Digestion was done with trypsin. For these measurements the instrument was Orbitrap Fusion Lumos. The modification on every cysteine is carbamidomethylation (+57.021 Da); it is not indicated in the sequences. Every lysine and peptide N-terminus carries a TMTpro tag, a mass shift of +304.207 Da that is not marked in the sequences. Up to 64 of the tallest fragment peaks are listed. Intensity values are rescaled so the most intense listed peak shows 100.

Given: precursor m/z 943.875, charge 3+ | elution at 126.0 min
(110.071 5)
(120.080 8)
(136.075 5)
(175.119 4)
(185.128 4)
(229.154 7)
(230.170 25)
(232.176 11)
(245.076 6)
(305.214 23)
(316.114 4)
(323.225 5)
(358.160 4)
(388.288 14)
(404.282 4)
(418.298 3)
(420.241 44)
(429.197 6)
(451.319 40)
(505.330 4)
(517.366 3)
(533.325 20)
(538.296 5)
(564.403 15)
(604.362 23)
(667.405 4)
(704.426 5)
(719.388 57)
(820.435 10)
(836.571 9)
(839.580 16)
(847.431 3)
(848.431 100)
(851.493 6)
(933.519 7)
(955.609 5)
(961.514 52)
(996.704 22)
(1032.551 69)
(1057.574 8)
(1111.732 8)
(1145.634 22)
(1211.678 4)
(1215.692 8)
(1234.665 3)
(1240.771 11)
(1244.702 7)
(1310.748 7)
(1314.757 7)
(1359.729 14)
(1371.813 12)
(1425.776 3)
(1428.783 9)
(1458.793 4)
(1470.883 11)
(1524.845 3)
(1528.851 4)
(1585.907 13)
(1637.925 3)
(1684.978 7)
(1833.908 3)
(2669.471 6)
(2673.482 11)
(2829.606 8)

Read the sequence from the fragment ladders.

From precursor m/z 943.875 and charge 3+, the neutral mass comes to 2828.603 Da.

From a start of water plus a proton (19.018), the y ions read from the C-terminal end:
y1 451.319: +432.301 = K(+304.21)
y2 564.403: +113.084 = L/I
y3 996.704: +432.301 = K(+304.21)
y4 1111.732: +115.028 = D
y5 1240.771: +129.039 = E
y6 1371.813: +131.042 = M
y7 1470.883: +99.070 = V
y8 1585.907: +115.024 = D
y9 1684.978: +99.071 = V
Last y ion to MH+: 1144.63 = an open gap

b ions: N-terminus first, starting mass one proton (1.007):
b1 420.241: +419.234 = D with the terminal +304.21
b2 533.325: +113.084 = L/I
b3 604.362: +71.037 = A
b4 719.388: +115.026 = D
b5 848.431: +129.043 = E
b6 961.514: +113.083 = L/I
b7 1032.551: +71.037 = A
b8 1145.634: +113.083 = L/I
b9 1244.702: +99.068 = V
b10 1359.729: +115.027 = D
b11 1458.793: +99.064 = V
b? 1833.908: +375.115 = an open gap
Last b ion to whole peptide (MH+, less water): 977.69 = an open gap

DLADELALVDVMEDKLK, calculated mass 2828.603 Da, is the peptide that was matched. Telling L from I takes more than these masses.

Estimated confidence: 0.99
Assignments: 185.128 -> int(LA), 245.076 -> int(DE), 305.214 -> cleaved tag, 316.114 -> int(ADE), 358.160 -> int(DEL), 420.241 -> b1+, 429.197 -> int(LADE), 451.319 -> y1+, 505.330 -> a2+, 533.325 -> b2+, 564.403 -> y2+, 604.362 -> b3+, 719.388 -> b4+, 820.435 -> a5+, 848.431 -> b5+, 933.519 -> a6+, 961.514 -> b6+, 996.704 -> y3+, 1032.551 -> b7+, 1111.732 -> y4+, 1145.634 -> b8+, 1240.771 -> y5+, 1244.702 -> b9+, 1359.729 -> b10+, 1371.813 -> y6+, 1458.793 -> b11+, 1470.883 -> y7+, 1585.907 -> y8+, 1684.978 -> y9+, 1833.908 -> b14+, 2829.606 -> prec+